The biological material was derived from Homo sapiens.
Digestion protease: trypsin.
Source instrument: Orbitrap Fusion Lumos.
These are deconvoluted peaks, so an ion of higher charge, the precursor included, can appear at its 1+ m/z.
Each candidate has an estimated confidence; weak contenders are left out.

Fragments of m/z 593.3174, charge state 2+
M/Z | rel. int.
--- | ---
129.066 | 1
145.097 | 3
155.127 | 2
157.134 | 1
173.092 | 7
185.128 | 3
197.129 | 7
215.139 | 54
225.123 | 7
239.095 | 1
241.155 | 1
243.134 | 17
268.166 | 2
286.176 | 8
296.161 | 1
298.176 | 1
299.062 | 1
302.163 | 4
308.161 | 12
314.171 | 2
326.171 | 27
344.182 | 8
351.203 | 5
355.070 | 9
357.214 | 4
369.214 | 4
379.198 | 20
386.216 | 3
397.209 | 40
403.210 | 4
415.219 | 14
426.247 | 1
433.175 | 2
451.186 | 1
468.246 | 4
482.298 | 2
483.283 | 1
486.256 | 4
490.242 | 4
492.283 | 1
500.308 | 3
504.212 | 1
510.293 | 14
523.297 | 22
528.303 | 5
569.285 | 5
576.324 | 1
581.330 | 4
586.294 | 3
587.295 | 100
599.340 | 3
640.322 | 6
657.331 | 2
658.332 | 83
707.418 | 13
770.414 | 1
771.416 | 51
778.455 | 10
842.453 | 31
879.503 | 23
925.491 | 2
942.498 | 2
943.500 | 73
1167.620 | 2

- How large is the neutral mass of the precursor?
  M = (m/z − 1.00728) × 2 = 1184.620 Da.

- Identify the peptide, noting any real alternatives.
  EITALAPSTM(ox)K(+8)
Probability: 0.99

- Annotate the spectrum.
  145.097 [internal TA-CO]; 155.127 [y1]; 157.134 [internal AL-CO]; 173.092 [internal TA]; 185.128 [internal AL]; 215.139 [a2]; 225.123 [b2-H2O]; 243.134 [b2]; 268.166 [internal ITA-H2O]; 286.176 [internal ITA]; 302.163 [y2]; 326.171 [b3-H2O]; 344.182 [b3]; 357.214 [internal TALA]; 369.214 [internal LAPS]; 386.216 [y7++]; 397.209 [b4-H2O]; 403.210 [y3]; 415.219 [b4]; 426.247 [y4-CH4SO]; 433.175 [internal PSTM(ox)]; 490.242 [y4]; 500.308 [a5]; 510.293 [b5-H2O]; 523.297 [y5-CH4SO]; 528.303 [b5]; 569.285 [y5-H2O]; 581.330 [b6-H2O]; 587.295 [y5]; 599.340 [b6]; 640.322 [y6-H2O]; 658.332 [y6]; 707.418 [y7-CH4SO]; 771.416 [y7]; 778.455 [y8-CH4SO]; 842.453 [y8]; 879.503 [y9-CH4SO]; 925.491 [y9-H2O]; 943.500 [y9]